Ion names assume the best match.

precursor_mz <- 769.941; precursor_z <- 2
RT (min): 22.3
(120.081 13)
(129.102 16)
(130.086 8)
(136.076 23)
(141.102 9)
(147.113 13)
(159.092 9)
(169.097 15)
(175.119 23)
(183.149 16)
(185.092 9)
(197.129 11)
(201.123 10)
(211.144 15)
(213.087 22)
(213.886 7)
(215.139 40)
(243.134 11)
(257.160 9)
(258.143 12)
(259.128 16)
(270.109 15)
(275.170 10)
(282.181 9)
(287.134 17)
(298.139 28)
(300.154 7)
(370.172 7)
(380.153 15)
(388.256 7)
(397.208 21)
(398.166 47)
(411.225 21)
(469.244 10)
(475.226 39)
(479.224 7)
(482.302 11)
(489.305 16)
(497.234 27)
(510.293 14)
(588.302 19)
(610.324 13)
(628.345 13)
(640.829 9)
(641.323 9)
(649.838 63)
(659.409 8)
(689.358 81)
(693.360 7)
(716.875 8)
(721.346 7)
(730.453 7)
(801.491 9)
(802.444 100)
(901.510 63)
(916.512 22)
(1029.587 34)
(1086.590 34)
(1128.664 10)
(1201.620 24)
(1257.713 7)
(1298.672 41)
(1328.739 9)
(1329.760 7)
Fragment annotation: 147.11 y1 +K | 275.17 y2 +Q | 388.26 y3 +I | 489.31 y4 +T | 659.41 y6 +AV | 730.45 y7 +A | 801.49 y8 +A | 916.51 y9 +D | 1029.59 y10 +L | 1128.66 y11 +V | 1257.71 y12 +E | 1328.74 y13 +A | 211.14 b2 +LP | 282.18 b3 +A | 411.23 b4 +E | 510.29 b5 +V | 129.10 y1-H2O | 130.09 y1-NH3 | 257.16 y2-H2O | 258.14 y2-NH3 | 183.15 a2 | 482.30 a5
ID: LPAEVLDAAAVTIQK [99%]
Formula: C69H119N17O22
Cleavages seen: 12 of 14

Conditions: Proteolytic enzyme: trypsin. Spectra were recorded on Q Exactive HF using HCD fragmentation.